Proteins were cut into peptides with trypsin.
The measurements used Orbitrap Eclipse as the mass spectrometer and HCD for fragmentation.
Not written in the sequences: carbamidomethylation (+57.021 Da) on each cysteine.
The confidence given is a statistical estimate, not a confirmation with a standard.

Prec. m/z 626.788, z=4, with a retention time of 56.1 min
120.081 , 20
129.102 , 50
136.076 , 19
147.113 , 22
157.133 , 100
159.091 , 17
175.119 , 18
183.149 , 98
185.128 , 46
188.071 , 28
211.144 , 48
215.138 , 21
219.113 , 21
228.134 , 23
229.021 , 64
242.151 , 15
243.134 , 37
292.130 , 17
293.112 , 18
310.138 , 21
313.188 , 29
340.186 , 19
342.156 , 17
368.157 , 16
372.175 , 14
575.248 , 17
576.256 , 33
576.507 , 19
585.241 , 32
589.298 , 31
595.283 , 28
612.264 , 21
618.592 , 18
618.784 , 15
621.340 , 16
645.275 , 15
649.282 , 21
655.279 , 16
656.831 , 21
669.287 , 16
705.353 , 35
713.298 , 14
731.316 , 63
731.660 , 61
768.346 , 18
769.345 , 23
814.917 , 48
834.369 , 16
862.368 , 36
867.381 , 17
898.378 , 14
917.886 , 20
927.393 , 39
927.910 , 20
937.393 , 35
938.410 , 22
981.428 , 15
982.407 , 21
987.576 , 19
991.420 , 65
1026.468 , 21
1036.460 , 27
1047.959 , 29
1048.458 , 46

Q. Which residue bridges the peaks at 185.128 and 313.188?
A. The match is glutamine (Q): gap 128.060, residue mass 128.059.

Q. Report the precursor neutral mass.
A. M = (m/z − 1.00728) × 4 = 2503.123 Da.

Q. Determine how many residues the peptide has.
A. 22 residues.

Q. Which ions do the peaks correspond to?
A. 157.13 a2; 991.42 y17++; 731.32 y19+++; 185.13 b2; 1048.46 y18++ M+1; 862.37 y15++; 937.39 y8; 585.24 y5; 1047.96 y18++; 313.19 b3; 1036.46 y9; 769.35 y13++; 982.41 y17-H2O++; 917.89 y16-H2O++; 340.19 internal-PLE; 575.25 y15+++; 159.09 imm W; 342.16 y2; 372.18 internal-LEE; 713.30 y6

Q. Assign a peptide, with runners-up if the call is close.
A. ALQPLEEGEDEEKVSHQAGDHW
Reliability: 99%
Other candidates: none found

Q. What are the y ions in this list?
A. y2, y5, y6, y8, y9, y13, y15, y17, y18 and y19.